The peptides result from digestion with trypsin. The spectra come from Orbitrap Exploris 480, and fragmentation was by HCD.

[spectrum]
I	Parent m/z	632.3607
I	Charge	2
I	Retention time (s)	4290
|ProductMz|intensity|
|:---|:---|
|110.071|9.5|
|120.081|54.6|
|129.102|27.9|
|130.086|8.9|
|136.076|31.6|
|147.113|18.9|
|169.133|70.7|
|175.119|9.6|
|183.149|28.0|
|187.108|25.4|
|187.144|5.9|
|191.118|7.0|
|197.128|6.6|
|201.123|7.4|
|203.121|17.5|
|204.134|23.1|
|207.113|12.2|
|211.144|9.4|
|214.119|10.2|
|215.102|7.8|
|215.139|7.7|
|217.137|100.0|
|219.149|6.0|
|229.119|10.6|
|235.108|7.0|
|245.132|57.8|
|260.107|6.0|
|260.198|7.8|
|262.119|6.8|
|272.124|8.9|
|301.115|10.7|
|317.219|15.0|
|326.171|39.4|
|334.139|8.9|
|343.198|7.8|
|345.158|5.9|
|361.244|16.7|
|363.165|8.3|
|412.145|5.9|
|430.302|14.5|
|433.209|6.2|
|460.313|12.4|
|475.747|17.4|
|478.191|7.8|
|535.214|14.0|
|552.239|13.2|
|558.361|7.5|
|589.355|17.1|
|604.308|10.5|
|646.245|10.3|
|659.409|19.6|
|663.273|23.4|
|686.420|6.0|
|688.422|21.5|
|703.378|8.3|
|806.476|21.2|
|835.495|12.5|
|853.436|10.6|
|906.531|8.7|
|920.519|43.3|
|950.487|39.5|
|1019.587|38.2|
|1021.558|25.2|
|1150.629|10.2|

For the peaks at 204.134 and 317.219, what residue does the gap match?
The spacing of 113.085 matches leucine or isoleucine (L/I), whose residue mass is 113.084.

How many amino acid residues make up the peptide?
11 residues in total.

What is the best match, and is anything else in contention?
IMVNFTQLLGK 99%

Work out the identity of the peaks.
217.137: a2, 245.132: b2, 120.081: Imm-F, 920.519: y8, 1019.587: y9, 129.102: y1-H2O, 187.108: y2-NH3, 204.134: y2, 806.476: y7, 659.409: y6, 147.113: y1, 317.219: y3, 430.302: y4, 1150.629: y10, 130.086: y1-NH3, 363.165: int(NFT), 343.198: int(TQL), 558.361: y5, 345.158: int(MVN)

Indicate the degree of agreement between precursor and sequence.
Error in ppm: +0.9 (calculated m/z 632.3601).

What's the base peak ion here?
m/z 217.137 is labelled a2, which refers to the first 2 residues (IM), charge 1+, minus CO.

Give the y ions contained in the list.
y1, y2, y3, y4, y5, y6, y7, y8, y9 and y10.

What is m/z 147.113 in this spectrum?
m/z 147.113 is due to y1, that is, the last residue (K), charge 1+.